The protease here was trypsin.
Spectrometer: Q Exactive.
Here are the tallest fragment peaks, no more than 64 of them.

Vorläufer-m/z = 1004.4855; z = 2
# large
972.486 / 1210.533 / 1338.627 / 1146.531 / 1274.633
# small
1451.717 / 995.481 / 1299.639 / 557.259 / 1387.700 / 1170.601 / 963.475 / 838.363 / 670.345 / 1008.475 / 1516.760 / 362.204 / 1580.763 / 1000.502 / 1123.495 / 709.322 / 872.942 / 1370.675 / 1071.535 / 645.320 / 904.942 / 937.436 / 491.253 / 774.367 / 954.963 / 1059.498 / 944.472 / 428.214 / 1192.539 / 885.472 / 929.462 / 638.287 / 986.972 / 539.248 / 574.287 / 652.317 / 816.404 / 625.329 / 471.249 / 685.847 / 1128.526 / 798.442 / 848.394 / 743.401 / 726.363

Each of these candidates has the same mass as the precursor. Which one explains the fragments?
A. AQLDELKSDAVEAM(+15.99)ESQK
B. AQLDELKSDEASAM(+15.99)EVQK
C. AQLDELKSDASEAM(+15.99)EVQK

A
Number of matched b and y ions: 26 for A, 15 for B and 17 for C.

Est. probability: 99%
Explained peaks: 362.204 = y3, 428.214 = b4, 471.249 = int(LDEL), 491.253 = y4, 539.248 = b5-H2O, 557.259 = b5, 574.287 = y5-CH4SO, 638.287 = y5, 645.320 = y6-CH4SO, 670.345 = b6, 685.847 = b13++, 709.322 = y6, 726.363 = y13++, 774.367 = y7-CH4SO, 798.442 = b7, 838.363 = y7, 848.394 = y15++, 872.942 = y16-CH4SO++, 885.472 = b8, 904.942 = y16++, 937.436 = y8, 944.472 = y9-CH4SO, 972.486 = p-CH4SO++, 995.481 = p-H2O++, 1000.502 = b9, 1008.475 = y9, 1059.498 = y10-CH4SO, 1071.535 = b10, 1123.495 = y10, 1146.531 = y11-CH4SO, 1170.601 = b11, 1192.539 = y11-H2O, 1210.533 = y11, 1274.633 = y12-CH4SO, 1299.639 = b12, 1338.627 = y12, 1370.675 = b13, 1451.717 = y13, 1516.760 = y14-CH4SO, 1580.763 = y14